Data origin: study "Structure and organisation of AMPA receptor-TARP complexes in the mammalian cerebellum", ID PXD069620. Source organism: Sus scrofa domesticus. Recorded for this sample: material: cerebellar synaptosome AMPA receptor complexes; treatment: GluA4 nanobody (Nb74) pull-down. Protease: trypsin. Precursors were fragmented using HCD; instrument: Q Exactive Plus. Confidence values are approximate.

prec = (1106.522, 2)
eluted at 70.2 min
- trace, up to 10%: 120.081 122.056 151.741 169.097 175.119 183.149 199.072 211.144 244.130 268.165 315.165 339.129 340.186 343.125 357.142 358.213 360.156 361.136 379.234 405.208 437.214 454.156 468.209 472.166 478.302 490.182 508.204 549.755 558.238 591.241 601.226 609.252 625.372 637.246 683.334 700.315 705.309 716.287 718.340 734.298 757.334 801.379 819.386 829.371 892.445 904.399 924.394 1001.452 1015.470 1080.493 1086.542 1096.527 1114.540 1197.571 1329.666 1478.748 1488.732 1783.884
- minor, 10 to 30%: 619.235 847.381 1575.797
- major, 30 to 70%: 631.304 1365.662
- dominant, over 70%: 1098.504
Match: ESGTDFPIPAVPPGTDPETER
Conf.: 99%
Also possible: none close
Matched intensity: 84% | Backbone bonds with an ion: 12 of 20 | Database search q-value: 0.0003 | Protein match: Septin 4 (SEPTIN4, A0A5G2QVH7) | Protein's organism: Sus scrofa | Order not fixed by the main ion series: E1-D5, P9-A10, T15-D16, P17-E18, T19-E20
Interpreted peaks: {"175.12": "y1", "405.21": "y3", "631.30": "y5", "904.40": "y8", "1001.45": "y9", "1098.50": "y10", "549.76": "y10 2+", "1197.57": "y11", "683.33": "y13 2+", "1478.75": "y14", "1575.80": "y15", "490.18": "b5", "637.25": "b6", "734.30": "b7", "847.38": "b8", "1015.47": "b10", "1114.54": "b11", "1365.66": "b14", "1080.49": "y10-H2O", "199.07": "b2-H2O", "357.14": "b4-H2O", "472.17": "b5-H2O", "619.24": "b6-H2O", "716.29": "b7-H2O", "829.37": "b8-H2O", "1096.53": "b11-H2O", "609.25": "a6", "819.39": "a8", "1086.54": "a11", "169.10": "int(PA)", "183.15": "int(PI-CO)", "211.14": "int(PI)", "268.17": "int(PAV)", "358.21": "int(FPI)", "360.16": "int(DFP)", "361.14": "int(SGTD)", "379.23": "int(PIPA)", "468.21": "int(PPGTD)", "478.30": "int(PIPAV)", "120.08": "immonium F"}